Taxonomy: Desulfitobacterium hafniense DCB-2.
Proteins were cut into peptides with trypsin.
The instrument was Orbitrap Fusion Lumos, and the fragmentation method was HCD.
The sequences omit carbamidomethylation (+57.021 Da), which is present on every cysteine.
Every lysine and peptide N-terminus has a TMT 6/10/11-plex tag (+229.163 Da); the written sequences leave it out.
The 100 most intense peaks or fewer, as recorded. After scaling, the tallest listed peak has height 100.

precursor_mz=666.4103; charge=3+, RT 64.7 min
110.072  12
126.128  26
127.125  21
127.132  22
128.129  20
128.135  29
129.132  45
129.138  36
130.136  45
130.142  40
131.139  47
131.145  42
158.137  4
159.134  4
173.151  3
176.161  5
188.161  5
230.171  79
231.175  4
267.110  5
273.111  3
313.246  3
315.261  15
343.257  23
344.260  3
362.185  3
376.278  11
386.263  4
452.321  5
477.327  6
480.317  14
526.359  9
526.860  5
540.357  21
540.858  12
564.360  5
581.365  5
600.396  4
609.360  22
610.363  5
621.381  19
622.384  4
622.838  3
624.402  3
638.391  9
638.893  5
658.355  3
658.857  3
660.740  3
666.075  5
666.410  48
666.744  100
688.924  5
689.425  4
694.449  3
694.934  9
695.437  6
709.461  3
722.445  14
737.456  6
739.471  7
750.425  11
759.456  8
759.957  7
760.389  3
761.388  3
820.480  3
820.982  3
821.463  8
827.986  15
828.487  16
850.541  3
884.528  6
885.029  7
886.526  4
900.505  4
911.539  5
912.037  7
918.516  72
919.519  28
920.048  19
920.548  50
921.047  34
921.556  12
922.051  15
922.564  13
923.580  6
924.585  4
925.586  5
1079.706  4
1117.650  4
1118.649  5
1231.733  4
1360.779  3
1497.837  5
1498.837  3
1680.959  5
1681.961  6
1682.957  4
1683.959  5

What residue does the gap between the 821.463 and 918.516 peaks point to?
Delta = 97.053; match: proline (P) (residue mass 97.053).

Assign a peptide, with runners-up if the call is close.
LHELKPAQ(+0.98)GSTK (prob. 99%)

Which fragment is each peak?
110.072 Imm-H, 126.128 reporter ion, 127.125 reporter ion, 127.132 reporter ion, 128.129 reporter ion, 128.135 reporter ion, 129.132 reporter ion, 129.138 reporter ion, 130.136 reporter ion, 130.142 reporter ion, 131.139 reporter ion, 131.145 reporter ion, 230.171 whole tag, 231.175 whole tag 13C, 267.110 int(HE), 315.261 a(1)+, 343.257 b(1)+, 344.260 b(1)+ 13C, 376.278 y(1)+, 452.321 a(2)+, 477.327 y(2)+, 480.317 b(2)+, 526.359 int(KPA), 540.357 b(5)++, 540.858 b(5)++ 13C, 564.360 y(3)+, 581.365 a(3)+, 600.396 int(ELK), 609.360 b(3)+, 610.363 b(3)+ 13C, 621.381 y(4)+, 622.384 y(4)+ 13C, 624.402 b(7)++, 638.391 y(8)++, 638.893 y(8)++ 13C, 660.740 parent-NH3+++, 666.410 parent+++, 666.744 parent+++ 13C, 688.924 b(8)++, 689.425 b(8)++ 13C, 694.449 a(4)+, 694.934 y(9)++, 695.437 y(9)++ 13C, 722.445 b(4)+, 737.456 int(HELK), 750.425 y(5)+, 759.456 y(10)++, 759.957 y(10)++ 13C, 821.463 y(6)+, 827.986 y(11)++, 828.487 y(11)++ 13C, 900.505 y(7)-H2O+, 918.516 y(7)+, 919.519 y(7)+ 13C, 1079.706 b(5)+

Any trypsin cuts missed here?
Zero.

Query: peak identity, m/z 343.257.
The peak at m/z 343.257 belongs to b(1)+, i.e. the first residue (L), charge 1+.

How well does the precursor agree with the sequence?
Against the calculated m/z of 666.4048, the error is +8.3 ppm.